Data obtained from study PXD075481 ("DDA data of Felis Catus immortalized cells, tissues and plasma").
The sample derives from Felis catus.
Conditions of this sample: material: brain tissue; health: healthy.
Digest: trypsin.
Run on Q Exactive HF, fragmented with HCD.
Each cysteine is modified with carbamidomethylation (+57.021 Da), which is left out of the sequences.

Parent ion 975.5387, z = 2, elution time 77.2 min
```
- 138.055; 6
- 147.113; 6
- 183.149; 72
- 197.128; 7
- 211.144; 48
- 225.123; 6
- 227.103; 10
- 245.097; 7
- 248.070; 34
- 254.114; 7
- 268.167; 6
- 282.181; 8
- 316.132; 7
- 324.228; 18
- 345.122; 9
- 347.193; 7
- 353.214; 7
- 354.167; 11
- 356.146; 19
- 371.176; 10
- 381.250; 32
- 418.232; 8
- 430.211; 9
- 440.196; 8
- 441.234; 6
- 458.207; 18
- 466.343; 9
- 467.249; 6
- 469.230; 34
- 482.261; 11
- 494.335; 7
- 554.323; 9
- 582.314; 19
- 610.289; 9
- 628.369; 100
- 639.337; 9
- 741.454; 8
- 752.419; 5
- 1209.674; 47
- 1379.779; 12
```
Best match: SCPIIGIPEELIPLAAEK
ID confidence: 99%
Elemental formula: C88H148N20O27S
Mass error: +4.4 ppm
Matched intensity: 64%
Cleavages seen: 10 of 17
Order not fixed by the main ion series: S1-C2, G6-I7, P8-L11, P13-L14, A16-E17
Peak assignments:
y1: 147.113
y3: 347.193
y4: 418.232
y6: 628.369
y7: 741.454
y11: 1209.674
y13: 1379.779
b2: 248.070
b3: 345.122
b4: 458.207
b4-H2O: 440.196
a4: 430.211
int. GIP: 268.167
int. PLA: 282.181
int. PII: 324.228
int. PEE: 356.146
int. CPI: 371.176
int. PIIG: 381.250
int. IPEE: 469.230
int. PLAAE: 482.261
int. PIIGI: 494.335
int. PEELI: 582.314